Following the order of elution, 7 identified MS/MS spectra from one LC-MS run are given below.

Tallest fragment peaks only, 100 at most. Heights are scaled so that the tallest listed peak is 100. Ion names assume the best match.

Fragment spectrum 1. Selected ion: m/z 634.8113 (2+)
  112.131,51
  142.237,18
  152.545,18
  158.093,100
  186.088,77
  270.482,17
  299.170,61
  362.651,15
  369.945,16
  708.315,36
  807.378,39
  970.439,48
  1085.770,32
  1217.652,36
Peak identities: 708.315 [y7] | 807.378 [y8] | 970.439 [y9] | 186.088 [b2] | 299.170 [b3] | 158.093 [a2]
Proposed sequence: NALYVDTNSGSK
How sure: 90%

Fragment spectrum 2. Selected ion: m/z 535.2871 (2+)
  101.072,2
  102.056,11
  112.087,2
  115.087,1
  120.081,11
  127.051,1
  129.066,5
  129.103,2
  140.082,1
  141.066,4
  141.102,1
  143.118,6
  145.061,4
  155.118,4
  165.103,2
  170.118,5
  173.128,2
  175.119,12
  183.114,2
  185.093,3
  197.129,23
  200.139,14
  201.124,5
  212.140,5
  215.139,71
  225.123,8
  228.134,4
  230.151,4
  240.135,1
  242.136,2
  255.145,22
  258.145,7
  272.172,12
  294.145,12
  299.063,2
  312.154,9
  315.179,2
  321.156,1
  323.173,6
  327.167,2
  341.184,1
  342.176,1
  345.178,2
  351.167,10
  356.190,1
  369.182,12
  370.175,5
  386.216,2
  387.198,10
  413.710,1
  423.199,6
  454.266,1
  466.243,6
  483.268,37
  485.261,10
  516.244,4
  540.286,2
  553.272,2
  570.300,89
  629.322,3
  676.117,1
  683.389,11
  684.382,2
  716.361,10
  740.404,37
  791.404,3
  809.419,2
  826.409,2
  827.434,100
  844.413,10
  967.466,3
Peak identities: 175.119 [y1] | 272.172 [y2] | 386.216 [y3] | 483.268 [y4] | 570.300 [y5] | 683.389 [y6] | 740.404 [y7] | 827.434 [y8] | 255.145 [y2-NH3] | 466.243 [y4-NH3] | 553.272 [y5-NH3] | 809.419 [y8-H2O] | 225.123 [b2-H2O] | 312.154 [b3-H2O] | 369.182 [b4-H2O] | 102.056 [a1] | 215.139 [a2] | 127.051 [int SG-H2O] | 145.061 [int SG] | 173.128 [int LS-CO] | 183.114 [int LS-H2O] | 185.093 [int SP] | 201.124 [int LS] | 240.135 [int LSG-H2O] | 258.145 [int LSG] | 345.178 [int SGIS] | 112.087 [imm. R-NH3]
Proposed sequence: ELSGISPNPR
How sure: 99%
Probable co-eluting peptide: NLQSIEPDR (2+, m/z 536.27): 228.134 [b2] | 387.198 [y3] | 516.244 [y4] | 629.322 [y5] | 716.361 [y6] | 844.413 [y7]

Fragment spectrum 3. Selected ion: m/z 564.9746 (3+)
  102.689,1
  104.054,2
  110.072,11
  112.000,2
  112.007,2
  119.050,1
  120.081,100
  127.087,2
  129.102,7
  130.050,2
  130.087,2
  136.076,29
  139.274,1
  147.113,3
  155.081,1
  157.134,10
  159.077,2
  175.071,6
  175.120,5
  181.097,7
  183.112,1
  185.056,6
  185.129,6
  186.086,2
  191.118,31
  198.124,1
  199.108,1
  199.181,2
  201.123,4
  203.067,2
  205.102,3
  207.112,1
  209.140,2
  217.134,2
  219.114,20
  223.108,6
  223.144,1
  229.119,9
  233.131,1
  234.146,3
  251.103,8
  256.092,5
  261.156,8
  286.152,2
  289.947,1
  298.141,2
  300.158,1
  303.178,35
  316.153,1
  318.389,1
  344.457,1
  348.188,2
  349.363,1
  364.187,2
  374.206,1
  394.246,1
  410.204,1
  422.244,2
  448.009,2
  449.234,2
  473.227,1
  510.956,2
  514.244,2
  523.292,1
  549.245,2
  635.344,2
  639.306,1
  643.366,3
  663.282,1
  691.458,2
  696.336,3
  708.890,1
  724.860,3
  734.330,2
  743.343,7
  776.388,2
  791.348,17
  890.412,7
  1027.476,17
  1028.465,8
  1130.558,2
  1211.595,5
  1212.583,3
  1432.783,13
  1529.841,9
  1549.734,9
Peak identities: 147.113 [y1] | 234.146 [y2] | 348.188 [y3] | 449.234 [y4] | 635.344 [y6] | 643.366 [y12²⁺] | 1432.783 [y13] | 1529.841 [y14] | 129.102 [y1-H2O] | 130.087 [y1-NH3] | 422.244 [y8-H2O²⁺] | 233.131 [a2] | 120.081 [imm. F] | 136.076 [imm. Y]
Proposed sequence: YPFNRPGLLSVTNSK
How sure: 99%

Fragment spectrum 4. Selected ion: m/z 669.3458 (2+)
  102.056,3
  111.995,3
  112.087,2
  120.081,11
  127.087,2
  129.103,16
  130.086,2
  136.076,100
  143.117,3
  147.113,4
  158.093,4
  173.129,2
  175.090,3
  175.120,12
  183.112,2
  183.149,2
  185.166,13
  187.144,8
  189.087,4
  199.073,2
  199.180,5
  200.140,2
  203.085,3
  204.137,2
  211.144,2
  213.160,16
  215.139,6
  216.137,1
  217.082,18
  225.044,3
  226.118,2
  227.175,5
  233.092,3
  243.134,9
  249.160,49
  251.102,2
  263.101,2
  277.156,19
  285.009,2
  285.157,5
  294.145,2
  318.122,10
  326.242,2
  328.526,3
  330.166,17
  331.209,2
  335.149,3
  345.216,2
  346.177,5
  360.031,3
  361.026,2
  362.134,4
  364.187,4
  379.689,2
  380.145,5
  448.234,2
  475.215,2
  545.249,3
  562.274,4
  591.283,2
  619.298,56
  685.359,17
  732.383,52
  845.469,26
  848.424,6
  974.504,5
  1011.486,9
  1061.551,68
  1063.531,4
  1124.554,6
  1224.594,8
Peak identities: 175.120 [y1] | 335.149 [y2] | 448.234 [y3] | 562.274 [y4] | 619.298 [y5] | 732.383 [y6] | 845.469 [y7] | 974.504 [y8] | 1061.551 [y9] | 1224.594 [y10] | 277.156 [b2] | 364.187 [b3] | 158.093 [y1-NH3] | 318.122 [y2-NH3] | 545.249 [y4-NH3] | 346.177 [b3-H2O] | 475.215 [b4-H2O] | 249.160 [a2] | 189.087 [int SE-CO] | 199.073 [int SE-H2O] | 199.180 [int LI-CO] | 215.139 [int EL-CO] | 217.082 [int SE] | 227.175 [int LI] | 233.092 [int YS-H2O] | 243.134 [int EL] | 251.102 [int YS] | 285.157 [int IGN] | 330.166 [int SEL] | 362.134 [int YSE-H2O] | 380.145 [int YSE] | 102.056 [imm. E] | 112.087 [imm. R-NH3] | 136.076 [imm. Y]
Proposed sequence: LYSELIGNIC(+57.02)R
How sure: 90%
Probable co-eluting peptide: LVIYYPQEVGR (2+, m/z 668.87): 213.160 [b2] | 326.242 [b3] | 331.209 [y3] | 685.359 [y6] | 848.424 [y7] | 1011.486 [y8]

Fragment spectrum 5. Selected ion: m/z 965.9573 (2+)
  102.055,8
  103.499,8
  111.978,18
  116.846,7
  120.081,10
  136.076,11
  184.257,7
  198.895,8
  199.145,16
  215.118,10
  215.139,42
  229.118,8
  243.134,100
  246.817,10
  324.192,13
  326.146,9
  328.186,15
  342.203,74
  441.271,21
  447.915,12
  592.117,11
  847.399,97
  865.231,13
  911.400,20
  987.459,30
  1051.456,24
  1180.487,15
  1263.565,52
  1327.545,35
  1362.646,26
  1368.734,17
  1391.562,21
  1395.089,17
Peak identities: 911.400 [y9] | 1391.562 [y13] | 243.134 [b2] | 342.203 [b3] | 441.271 [b4] | 1051.456 [y11-CH4SO] | 324.192 [b3-H2O] | 102.055 [a1] | 215.139 [a2] | 199.145 [int VV] | 120.081 [imm. F] | 136.076 [imm. Y]
Proposed sequence: ELVVVFEGM(+15.99)PSYGGM(+15.99)AGR
How sure: 90%

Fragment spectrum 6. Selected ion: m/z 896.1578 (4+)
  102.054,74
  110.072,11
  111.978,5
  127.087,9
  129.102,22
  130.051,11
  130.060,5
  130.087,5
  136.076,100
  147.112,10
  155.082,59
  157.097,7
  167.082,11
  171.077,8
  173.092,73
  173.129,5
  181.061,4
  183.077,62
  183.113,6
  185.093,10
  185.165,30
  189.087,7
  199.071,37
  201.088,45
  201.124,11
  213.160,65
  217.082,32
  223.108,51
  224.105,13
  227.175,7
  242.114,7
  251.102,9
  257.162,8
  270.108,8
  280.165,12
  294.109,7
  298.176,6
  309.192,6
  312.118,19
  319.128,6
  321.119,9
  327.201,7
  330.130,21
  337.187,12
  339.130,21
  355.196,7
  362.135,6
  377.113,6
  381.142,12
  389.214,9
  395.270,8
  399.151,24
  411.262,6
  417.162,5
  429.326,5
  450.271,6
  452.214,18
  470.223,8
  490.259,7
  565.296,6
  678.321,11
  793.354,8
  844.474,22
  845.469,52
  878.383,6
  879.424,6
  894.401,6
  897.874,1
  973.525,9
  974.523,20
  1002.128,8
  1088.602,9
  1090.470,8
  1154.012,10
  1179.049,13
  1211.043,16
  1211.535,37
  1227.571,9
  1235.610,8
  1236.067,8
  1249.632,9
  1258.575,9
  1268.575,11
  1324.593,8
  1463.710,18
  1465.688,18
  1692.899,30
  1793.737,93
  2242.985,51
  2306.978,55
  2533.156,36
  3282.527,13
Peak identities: 147.112 [y1] | 389.214 [y3] | 490.259 [y4] | 678.321 [y6] | 1324.593 [y12] | 2306.978 [y20] | 1154.012 [y20²⁺] | 2533.156 [y22] | 201.088 [b2] | 330.130 [b3] | 417.162 [b4] | 129.102 [y1-H2O] | 130.087 [y1-NH3] | 257.162 [y2-H2O] | 1258.575 [y22-NH3²⁺] | 183.077 [b2-H2O] | 312.118 [b3-H2O] | 399.151 [b4-H2O] | 102.054 [a1] | 173.092 [a2] | 242.114 [int GPS] | 270.108 [int DGP] | 280.165 [int PSI-H2O] | 298.176 [int PSI] | 355.196 [int GPSI] | 110.072 [imm. H] | 136.076 [imm. Y]
Proposed sequence: EAESYDGPSIIIAYSHC(+57.02)INHGINM(+15.99)TNGMTNQK
How sure: 85%

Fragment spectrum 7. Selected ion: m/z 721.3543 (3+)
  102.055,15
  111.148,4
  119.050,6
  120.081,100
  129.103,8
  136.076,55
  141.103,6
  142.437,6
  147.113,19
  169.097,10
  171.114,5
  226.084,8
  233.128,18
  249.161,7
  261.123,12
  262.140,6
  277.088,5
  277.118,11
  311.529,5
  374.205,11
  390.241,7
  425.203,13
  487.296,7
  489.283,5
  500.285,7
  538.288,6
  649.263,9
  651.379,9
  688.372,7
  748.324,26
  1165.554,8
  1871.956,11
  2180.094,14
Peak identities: 147.113 [y1] | 262.140 [y2] | 425.203 [y3] | 538.288 [y4] | 651.379 [y5] | 649.263 [b5] | 748.324 [b6] | 129.103 [y1-H2O] | 233.128 [int PY-CO] | 261.123 [int PY] | 277.088 [int M(+15.99)E] | 277.118 [int FE] | 374.205 [int PYI] | 390.241 [int YIL] | 102.055 [imm. E] | 120.081 [imm. F] | 136.076 [imm. Y]
Proposed sequence: DRM(+15.99)ETVFENPYILIYDK
How sure: 90%

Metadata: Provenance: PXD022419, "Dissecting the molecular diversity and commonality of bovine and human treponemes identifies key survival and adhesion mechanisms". Digestion of the proteins employed trypsin. Instrument: Q Exactive.